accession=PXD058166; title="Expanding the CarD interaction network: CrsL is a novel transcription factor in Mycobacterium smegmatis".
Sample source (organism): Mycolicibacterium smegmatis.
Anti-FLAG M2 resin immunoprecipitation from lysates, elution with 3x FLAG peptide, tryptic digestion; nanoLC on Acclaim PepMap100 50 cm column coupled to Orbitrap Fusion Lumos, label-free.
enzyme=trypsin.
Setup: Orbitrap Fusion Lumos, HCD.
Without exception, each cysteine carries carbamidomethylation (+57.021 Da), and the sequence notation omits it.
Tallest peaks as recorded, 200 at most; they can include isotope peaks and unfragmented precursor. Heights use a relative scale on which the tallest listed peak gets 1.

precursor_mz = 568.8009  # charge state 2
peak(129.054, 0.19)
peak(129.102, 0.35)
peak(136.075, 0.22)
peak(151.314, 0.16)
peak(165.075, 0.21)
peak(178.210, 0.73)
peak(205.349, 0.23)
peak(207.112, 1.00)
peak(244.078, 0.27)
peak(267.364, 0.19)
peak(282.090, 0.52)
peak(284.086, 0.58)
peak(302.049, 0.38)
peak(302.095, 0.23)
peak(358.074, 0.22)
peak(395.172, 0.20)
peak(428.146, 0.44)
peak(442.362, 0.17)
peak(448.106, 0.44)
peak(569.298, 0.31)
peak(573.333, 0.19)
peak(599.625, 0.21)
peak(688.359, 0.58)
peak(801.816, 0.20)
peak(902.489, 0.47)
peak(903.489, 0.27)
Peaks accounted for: y5 (573.333) | y6 (688.359) | y8 (902.489) | a2 (207.112) | y8 isotope (903.489)
Suggested sequence: SFTLDDLAVR
Probability: 0.90
Modified residues: none; Error: -0.1 ppm; Share of listed intensity explained: 28%; Cleavages seen: 3 of 9; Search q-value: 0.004; Protein: DNA polymerase I (polA, I7G3P9); Taxon: Mycolicibacterium smegmatis; Order not fixed by the main ion series: S1-F2, T3-L4, D6-R10